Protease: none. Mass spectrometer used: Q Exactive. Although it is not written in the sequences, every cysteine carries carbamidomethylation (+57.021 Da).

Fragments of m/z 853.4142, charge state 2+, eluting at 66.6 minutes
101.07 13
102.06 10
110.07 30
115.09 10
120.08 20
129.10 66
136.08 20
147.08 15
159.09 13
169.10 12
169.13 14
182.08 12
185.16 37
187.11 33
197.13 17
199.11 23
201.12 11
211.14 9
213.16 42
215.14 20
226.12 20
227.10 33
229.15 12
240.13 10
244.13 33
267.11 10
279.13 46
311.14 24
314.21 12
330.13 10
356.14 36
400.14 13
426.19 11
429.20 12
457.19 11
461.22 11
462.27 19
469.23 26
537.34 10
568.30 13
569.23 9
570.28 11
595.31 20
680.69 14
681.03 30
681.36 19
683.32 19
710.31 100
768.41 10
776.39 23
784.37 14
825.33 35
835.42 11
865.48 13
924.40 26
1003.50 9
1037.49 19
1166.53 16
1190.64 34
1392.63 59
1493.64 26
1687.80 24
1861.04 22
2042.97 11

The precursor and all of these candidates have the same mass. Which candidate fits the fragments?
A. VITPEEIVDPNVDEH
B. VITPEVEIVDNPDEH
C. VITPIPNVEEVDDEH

Option A.

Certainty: confident, 99%
Explained peaks: {"y3": 400.14, "y6": 710.31, "y7": 825.33, "y8": 924.40, "y9": 1037.49, "y10": 1166.53, "y12": 1392.63, "b2": 213.16, "b3": 314.21, "y2-H2O": 267.11, "a2": 185.16, "internal PEE": 356.14, "internal VDPN": 426.19, "internal TPEE": 457.19, "internal PEEI": 469.23, "internal PEEIV": 568.30, "internal PEEIVD": 683.32, "imm(E)": 102.06, "imm(H)": 110.07}